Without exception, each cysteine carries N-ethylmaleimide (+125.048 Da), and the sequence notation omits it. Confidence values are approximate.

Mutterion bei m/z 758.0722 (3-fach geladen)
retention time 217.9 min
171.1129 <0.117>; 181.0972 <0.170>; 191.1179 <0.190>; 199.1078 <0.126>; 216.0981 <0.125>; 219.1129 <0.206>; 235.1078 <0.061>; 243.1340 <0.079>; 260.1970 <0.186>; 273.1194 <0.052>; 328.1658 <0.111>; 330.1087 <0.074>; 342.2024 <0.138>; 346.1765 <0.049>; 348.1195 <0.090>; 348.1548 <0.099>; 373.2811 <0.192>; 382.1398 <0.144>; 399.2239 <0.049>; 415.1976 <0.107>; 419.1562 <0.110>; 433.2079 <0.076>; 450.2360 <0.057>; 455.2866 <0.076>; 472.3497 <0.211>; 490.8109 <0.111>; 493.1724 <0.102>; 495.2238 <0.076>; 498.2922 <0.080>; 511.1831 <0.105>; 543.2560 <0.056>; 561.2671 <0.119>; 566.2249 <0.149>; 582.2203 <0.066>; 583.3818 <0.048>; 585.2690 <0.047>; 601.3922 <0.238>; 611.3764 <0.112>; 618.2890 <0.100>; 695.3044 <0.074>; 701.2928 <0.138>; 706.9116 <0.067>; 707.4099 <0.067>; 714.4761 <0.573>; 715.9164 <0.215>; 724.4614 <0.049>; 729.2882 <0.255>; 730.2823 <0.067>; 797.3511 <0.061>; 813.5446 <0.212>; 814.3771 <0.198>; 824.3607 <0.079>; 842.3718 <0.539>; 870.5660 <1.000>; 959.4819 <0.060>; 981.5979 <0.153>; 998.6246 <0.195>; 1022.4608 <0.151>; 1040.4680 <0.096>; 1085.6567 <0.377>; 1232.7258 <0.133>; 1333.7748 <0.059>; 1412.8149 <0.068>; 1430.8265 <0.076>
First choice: FAEW[Dioxidation]YLPTFSQGVLEVLLK (confidence 90%)
Mods: dioxidation on W4 | Chemical formula: C110H162N22O30 | Theoretical neutral mass: 2271.1827 Da | Bond coverage: 16 of 18 | Protein match: GH01576p (msk, Q86NK4) | Location: 290-308 | Organism: Drosophila melanogaster | Residues the ladder does not order: F1-A2, L18-K19
Marked peaks:
171.11  internal PT-CO
181.10  internal PT-H2O
191.12  a2
199.11  internal PT
216.10  internal SQ
219.11  b2
235.11  internal FS
243.13  internal LE
260.20  y2
273.12  internal SQG
328.17  internal PTF-H2O
330.11  internal EW[Dioxidation]-H2O
342.20  internal VLE
346.18  internal PTF
348.12  internal EW[Dioxidation]
348.15  b3
373.28  y3
382.14  internal W[Dioxidation]Y
399.22  internal GVLE
419.16  internal AEW[Dioxidation]
433.21  internal PTFS
455.29  internal LEVL
472.35  y4
490.81  y9-H2O²⁺
493.17  internal EW[Dioxidation]Y-H2O
495.22  internal W[Dioxidation]YL
511.18  internal EW[Dioxidation]Y
561.27  internal PTFSQ
566.22  b4
582.22  internal AEW[Dioxidation]Y
583.38  y5-H2O
601.39  y5
618.29  internal PTFSQG
701.29  a5
706.91  y13-H2O²⁺
707.41  y13-NH3²⁺
714.48  y6
715.92  y13²⁺
729.29  b5
813.54  y7
814.38  a6
824.36  b6-H2O
842.37  b6
870.57  y8
981.60  y9-NH3
998.62  y9
1022.46  b8-H2O
1040.47  b8
1085.66  y10
1232.73  y11
1333.77  y12
1412.81  y13-H2O
1430.83  y13

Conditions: The biological material was derived from Drosophila melanogaster. Sample details: strain: S2R+; material: cells; genotype: control knockdown (lacZ dsRNA). Digestion of the proteins employed trypsin. Spectra were recorded on Q Exactive Plus using HCD fragmentation.